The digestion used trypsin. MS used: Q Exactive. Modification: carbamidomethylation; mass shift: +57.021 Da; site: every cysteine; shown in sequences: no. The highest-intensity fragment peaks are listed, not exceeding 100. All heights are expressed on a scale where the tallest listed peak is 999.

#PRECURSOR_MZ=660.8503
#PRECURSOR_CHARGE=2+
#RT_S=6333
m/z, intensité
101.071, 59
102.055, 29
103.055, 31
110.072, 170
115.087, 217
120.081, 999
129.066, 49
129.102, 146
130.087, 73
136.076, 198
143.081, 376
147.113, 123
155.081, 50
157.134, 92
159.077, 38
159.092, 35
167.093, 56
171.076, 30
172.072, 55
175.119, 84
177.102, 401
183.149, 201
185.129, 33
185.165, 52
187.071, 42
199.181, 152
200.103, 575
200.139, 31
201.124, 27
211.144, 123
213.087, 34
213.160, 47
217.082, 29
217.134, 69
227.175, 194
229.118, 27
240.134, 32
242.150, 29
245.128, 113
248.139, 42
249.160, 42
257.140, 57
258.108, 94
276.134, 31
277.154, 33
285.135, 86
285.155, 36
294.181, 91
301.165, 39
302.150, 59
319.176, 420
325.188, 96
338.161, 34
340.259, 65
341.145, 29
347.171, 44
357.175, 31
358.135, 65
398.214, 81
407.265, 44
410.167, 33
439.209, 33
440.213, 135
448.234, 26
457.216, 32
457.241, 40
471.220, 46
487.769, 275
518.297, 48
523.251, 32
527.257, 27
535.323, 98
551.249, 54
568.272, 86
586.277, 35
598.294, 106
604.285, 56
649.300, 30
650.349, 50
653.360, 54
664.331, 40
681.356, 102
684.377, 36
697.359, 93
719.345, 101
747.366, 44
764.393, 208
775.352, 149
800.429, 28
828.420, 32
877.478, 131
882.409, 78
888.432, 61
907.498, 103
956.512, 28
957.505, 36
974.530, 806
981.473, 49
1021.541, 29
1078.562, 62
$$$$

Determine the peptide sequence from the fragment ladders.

The precursor appears at m/z 660.8503 with charge 2+; its neutral mass is 1319.686 Da.

y series, C-terminal residue first, counted from water plus a proton (19.018):
y1 147.113: +128.095 = K
y2 294.181: +147.068 = F
y3 407.265: +113.084 = L/I
y4 535.323: +128.058 = Q
y5 650.349: +115.026 = D
y6 764.393: +114.044 = N
y7 877.478: +113.085 = L/I
y8 974.530: +97.052 = P
Delta mass, final y ion to intact peptide (MH+): 346.16 = residues not identified by this step

b ladder, starting at 1.007 for a proton, read from the N-terminus:
b2 143.081: +142.074 = perhaps A + A
b3 200.103: +57.022 = G
b4 347.171: +147.068 = F

The steps fix [gap 142.074]GFPLNDQLFK, where a mass stands for residues that they leave open. Read L as L or I.

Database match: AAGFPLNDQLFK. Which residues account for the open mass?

The gap of 142.074 is AA, calculated 142.074.
The whole peptide comes to 1319.687 Da, against 1319.686 measured.

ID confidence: confident
Matched peaks: 120.08 [immonium F], 974.53 [y8], 200.10 [b3], 319.18 [a4], 143.08 [b2], 487.77 [y8++], 115.09 [a2], 764.39 [y6], 183.15 [int(PL-CO)], 129.10 [y1-H2O], 440.21 [int(PLND)], 877.48 [y7], 147.11 [y1], 211.14 [int(PL)], 245.13 [int(FP)], 681.36 [int(PLNDQL)], 535.32 [y4], 325.19 [int(PLN)], 294.18 [y2], 568.27 [int(PLNDQ)], 130.09 [y1-NH3], 217.13 [int(FP-CO)], 358.14 [int(NDQ)], 101.07 [immonium Q], 302.15 [int(GFP)], 650.35 [y5], 129.07 [int(AG)], 518.30 [y4-NH3], 471.22 [int(LNDQ)], 347.17 [b4], 407.27 [y3], 747.37 [y6-NH3], 957.51 [y8-NH3], 277.15 [y2-NH3], 276.13 [int(AGF)], 357.18 [int(DQL)], 242.15 [int(QL)], 956.51 [y8-H2O]